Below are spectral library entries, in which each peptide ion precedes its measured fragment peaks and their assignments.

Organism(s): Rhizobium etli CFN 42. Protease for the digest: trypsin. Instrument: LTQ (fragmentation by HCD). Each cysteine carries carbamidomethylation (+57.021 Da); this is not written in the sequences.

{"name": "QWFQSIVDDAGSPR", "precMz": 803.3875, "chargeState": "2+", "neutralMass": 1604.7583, "mz": [1016.50,1291.63,816.39,794.38,839.51,287.15,1144.56,487.26,929.47,717.32,120.08,602.29,938.58,315.15,297.14,178.27,1127.54,1108.69,270.12,462.21,276.13,445.19,642.27,269.14,178.26,1237.73,272.17,298.12,129.11,416.23,572.26,444.20,1126.55,660.28,1101.50,130.07,573.24,175.12,785.87,255.15,563.78,1051.66,669.36,198.09,345.16,659.30,785.38,998.49,165.10,156.08,159.09,417.19,228.13,742.46,916.59,1256.60,1201.73,986.47,772.38,1007.58,359.20,306.15,363.17,755.36,887.02,242.15,556.27,219.11,1365.79,641.28,1273.62,216.10,143.51,328.13,972.07,267.12,357.18,311.17,428.22,411.19,112.94,798.38,754.37,235.11,258.11,1316.59,334.16,674.39,1032.57,625.24,975.55,370.21,1290.66,672.43,280.11,136.08,951.00,333.16,677.31,794.32], "i": [100,89,79,72,69,46,44,42,42,39,34,29,28,27,26,24,23,22,21,21,19,16,16,15,14,14,13,12,10,9,8,8,8,8,8,7,6,6,6,6,6,5,5,5,5,5,5,5,5,5,5,4,4,4,4,4,4,4,4,4,3,3,3,3,3,3,3,3,3,3,3,3,3,3,3,3,3,3,3,3,3,2,2,2,2,2,2,2,2,2,2,2,2,2,2,2,2,2,2,1], "ion": ["y10","y12","y8","precursor-H2O++","","a2","y11","y5","y9","y7","immonium F","y6","","b2","b2-H2O","","y11-NH3","","","b3","internal FQ","b3-NH3","","","","","y2","b2-NH3","","y4","b4-H2O","b3-H2O","y11-H2O","b5-NH3","b9-H2O","","b4-NH3","y1","","y2-NH3","y11-H2O++","","","internal QS-H2O","internal FQS-H2O","b5-H2O","","y10-H2O","","","immonium W","","","","","","","b8-H2O","b6-H2O","","y3","","internal FQS","","","","","","","","y12-H2O","internal QS","","","","","","","","","","y8-H2O","","","","b12-H2O","internal WF","","","","","","","","","","","","b5",""]}
Match probability: 99%

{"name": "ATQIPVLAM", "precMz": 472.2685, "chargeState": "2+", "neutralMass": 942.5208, "mz": [150.06,178.26,221.10,283.14,301.15,129.11,310.21,197.13,414.24,610.36,381.25,175.12,201.12,169.13,143.12,133.03,185.13,530.30,581.24,155.08,365.15,229.12,719.42,171.11,590.37,120.08,348.24,242.15,592.35,773.41,178.27,173.09,723.44,461.33,157.13,576.36,599.25,245.08,386.24,129.07,145.10,511.29,631.34,681.39,689.44,512.22,846.45,344.14,334.18,353.26,859.44,606.34,659.33,268.17,745.40,396.23,482.30,255.15,214.16,341.18,452.29,230.11,136.08,702.38,343.20,369.22,701.40,110.07,169.10,438.27,231.15,212.10,215.14,332.11,254.15,663.39,497.27,127.09,421.25,455.27,464.29,746.46,705.43,287.22,680.31,187.14,695.44,217.08,339.20,227.18,183.15,158.09,468.28,516.32,250.12,485.27,574.33,243.13,274.19,345.16], "i": [100,64,54,43,40,38,36,34,32,29,27,26,22,20,18,18,17,17,17,14,13,13,13,12,12,12,11,11,11,10,10,10,10,9,9,8,8,8,8,8,7,7,7,6,6,6,6,6,6,6,6,6,6,6,5,5,5,5,5,5,5,5,5,5,5,5,5,5,5,5,4,4,4,4,4,4,4,4,4,4,4,4,4,4,4,4,4,4,4,4,3,3,3,3,3,3,3,3,3,3], "ion": ["y1","","y2","b3-H2O","b3","","internal IPV","","b4","b6","internal PVLA","","","","","","","y5","","b2-H2O","","","","","","","","","b6-H2O","","","b2","b7","","","","","","a4","","a2","b5","","","","","","","y3","","","","","","","b4-H2O","","","","","","","","","internal TQI","","","","","internal QIPV","","","","","","","","","","","","","b7-H2O","","","","a7","","internal QIP","","","","","","","","","","",""]}
Match probability: 99%